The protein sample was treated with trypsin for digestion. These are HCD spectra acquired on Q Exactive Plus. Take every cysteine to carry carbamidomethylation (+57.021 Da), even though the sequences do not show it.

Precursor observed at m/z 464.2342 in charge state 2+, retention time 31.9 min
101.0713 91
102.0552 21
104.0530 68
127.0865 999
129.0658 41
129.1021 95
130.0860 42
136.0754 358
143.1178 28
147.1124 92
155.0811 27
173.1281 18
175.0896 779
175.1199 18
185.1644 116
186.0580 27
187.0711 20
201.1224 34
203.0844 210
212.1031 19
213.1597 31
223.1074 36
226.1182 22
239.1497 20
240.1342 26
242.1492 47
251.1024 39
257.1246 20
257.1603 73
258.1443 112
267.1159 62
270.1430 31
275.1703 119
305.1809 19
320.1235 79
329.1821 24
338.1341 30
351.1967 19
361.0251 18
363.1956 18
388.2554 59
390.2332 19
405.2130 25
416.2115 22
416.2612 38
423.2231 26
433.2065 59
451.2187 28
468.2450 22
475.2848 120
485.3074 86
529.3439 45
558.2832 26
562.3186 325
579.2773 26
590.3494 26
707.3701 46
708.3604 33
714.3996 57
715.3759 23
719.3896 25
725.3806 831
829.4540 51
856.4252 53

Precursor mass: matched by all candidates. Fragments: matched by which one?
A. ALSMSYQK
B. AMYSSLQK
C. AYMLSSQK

Candidate B. Compare the matched b and y ions: 3 for A, 9 for B and 4 for C.

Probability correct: 99%
Fragment ions:
imm. Q	101.0713
imm. M	104.0530
y1-H2O	129.1021
y1-NH3	130.0860
imm. Y	136.0754
y1	147.1124
int. SL-CO	173.1281
a2	175.0896
int. SL	201.1224
b2	203.0844
int. YS-CO	223.1074
int. LQ	242.1492
int. YS	251.1024
y2-H2O	257.1603
y2-NH3	258.1443
y2	275.1703
int. YSS-H2O	320.1235
int. SLQ	329.1821
int. YSS	338.1341
y6 2+	363.1956
y3	388.2554
int. SSLQ	416.2115
int. YSSL	451.2187
y4	475.2848
y5	562.3186
y6-H2O	707.3701
y6-NH3	708.3604
y6	725.3806
y7	856.4252